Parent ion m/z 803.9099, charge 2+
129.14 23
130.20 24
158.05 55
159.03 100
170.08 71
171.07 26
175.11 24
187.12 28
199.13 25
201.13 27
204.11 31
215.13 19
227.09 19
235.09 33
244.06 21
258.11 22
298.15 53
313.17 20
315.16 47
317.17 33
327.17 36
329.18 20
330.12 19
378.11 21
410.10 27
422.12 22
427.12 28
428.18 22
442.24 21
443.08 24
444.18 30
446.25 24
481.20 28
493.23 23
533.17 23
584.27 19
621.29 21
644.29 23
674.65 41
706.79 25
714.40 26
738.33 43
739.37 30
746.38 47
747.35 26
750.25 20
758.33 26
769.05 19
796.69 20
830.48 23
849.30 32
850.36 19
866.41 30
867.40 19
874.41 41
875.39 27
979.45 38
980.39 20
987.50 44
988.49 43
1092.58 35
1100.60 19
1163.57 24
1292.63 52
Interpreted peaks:
317.17 → y(3)
446.25 → y(4)
738.33 → y(6)
866.41 → y(7)
979.45 → y(8)
1092.58 → y(9)
1163.57 → y(10)
1292.63 → y(11)
315.16 → b(2)
444.18 → b(3)
129.14 → y(1)-H2O
298.15 → b(2)-NH3
427.12 → b(3)-NH3
867.40 → y(7) M+1
980.39 → y(8) M+1
Peptide: WQEALIQYEEAVK 99%
Modifications: none
Molecular formula: C74H111N17O23
Monoisotopic mass: 1605.8039 Da
Precursor error: +0.9 ppm
Intensity explained: 26%
Cleavages seen: 8 of 12
Protein: Tetratricopeptide TPR_2 (Tery_0626, Q118K6)
Taxon: Trichodesmium erythraeum
Order not shown by the fragments: W1-Q2, Y8-E9, A11-K13

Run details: Sample source (organism): Trichodesmium erythraeum IMS101. Experimental condition: strain: IMS101. The protein sample was treated with trypsin for digestion. Acquisition was done on Orbitrap Fusion. Fragment masses are of low resolution, good to about 0.5 m/z.